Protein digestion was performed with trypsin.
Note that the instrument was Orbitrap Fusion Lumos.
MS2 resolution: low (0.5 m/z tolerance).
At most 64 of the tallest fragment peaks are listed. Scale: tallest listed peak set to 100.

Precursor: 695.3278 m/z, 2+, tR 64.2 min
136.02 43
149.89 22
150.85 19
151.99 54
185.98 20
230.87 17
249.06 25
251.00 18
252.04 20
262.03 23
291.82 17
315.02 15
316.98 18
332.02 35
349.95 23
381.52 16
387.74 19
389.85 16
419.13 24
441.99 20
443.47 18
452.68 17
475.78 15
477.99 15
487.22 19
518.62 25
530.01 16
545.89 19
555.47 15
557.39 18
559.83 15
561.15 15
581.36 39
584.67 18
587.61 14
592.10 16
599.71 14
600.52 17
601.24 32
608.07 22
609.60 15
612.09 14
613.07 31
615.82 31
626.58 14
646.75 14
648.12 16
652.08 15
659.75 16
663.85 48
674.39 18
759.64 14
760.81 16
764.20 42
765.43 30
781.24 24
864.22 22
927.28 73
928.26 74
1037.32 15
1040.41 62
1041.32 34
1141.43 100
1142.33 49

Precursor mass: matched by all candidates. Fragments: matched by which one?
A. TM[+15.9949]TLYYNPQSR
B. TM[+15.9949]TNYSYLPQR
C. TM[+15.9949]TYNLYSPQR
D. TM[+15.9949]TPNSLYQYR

Selected: A, TM[+15.9949]TLYYNPQSR. b and y ions matched: 11 for A, 4 for B, 5 for C and 6 for D.

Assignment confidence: 0.99
Annotated peaks: 1141.43 y9; 927.28 y7; 1040.41 y8; 1142.33 y9 13C; 136.02 Imm-Y; 764.20 y6; 332.02 b3-H2O; 1041.32 y8 13C; 601.24 y5; 249.06 b2; 262.03 y2; 349.95 b3; 608.07 b5-H2O; 487.22 y4; 230.87 b2-H2O